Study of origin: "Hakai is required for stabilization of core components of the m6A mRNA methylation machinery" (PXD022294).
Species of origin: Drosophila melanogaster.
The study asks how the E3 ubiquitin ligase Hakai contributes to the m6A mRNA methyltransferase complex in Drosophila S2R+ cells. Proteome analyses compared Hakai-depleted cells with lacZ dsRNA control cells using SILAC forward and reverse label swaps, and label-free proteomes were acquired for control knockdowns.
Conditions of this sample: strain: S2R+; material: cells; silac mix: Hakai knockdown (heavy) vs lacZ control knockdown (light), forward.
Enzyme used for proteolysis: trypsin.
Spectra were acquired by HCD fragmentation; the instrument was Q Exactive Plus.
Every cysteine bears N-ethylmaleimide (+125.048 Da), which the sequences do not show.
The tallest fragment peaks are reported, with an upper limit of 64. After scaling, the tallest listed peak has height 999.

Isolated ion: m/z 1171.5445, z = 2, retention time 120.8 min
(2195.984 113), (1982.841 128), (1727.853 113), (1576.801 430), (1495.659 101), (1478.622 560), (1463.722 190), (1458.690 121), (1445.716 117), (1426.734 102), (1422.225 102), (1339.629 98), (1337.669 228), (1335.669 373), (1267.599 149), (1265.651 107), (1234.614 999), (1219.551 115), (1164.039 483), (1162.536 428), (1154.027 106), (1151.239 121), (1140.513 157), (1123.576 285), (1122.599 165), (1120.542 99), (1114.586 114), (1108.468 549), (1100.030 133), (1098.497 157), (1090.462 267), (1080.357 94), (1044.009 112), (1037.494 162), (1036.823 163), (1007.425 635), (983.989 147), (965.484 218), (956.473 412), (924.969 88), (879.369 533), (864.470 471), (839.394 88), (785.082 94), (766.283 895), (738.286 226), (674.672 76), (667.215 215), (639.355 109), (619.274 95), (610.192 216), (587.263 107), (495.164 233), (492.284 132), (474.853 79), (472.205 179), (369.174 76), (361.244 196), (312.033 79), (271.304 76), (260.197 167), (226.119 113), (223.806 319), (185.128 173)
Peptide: CEHDGVLQTPSGEPQFMTIK
Confidence: high
PTMs: only the fixed ones
Calculated mass: 2341.0719 Da
Error: +1.1 ppm
Explained intensity: 60%
Cleavages seen: 13 of 19
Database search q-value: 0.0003
Protein match: Eukaryotic translation initiation factor 3 subunit D-1 (eIF3d1, Q9VCK0)
Residues: 382-401
Species: Drosophila melanogaster
Peak assignments:
mz,ion
226.119,int PQ
260.197,y2
361.244,y3
492.284,y4
495.164,b3
610.192,b4
639.355,y5
667.215,b5
738.286,a6
766.283,b6
864.470,y7
879.369,b7
983.989,y18-H2O^2
1007.425,b8
1090.462,b9-H2O
1098.497,b19^2
1108.468,b9
1120.542,y10-NH3
1162.536,precursor-H2O^2
1234.614,y11
1335.669,y12
1445.716,y13-H2O
1463.722,y13
1478.622,b13
1576.801,y14
2195.984,b19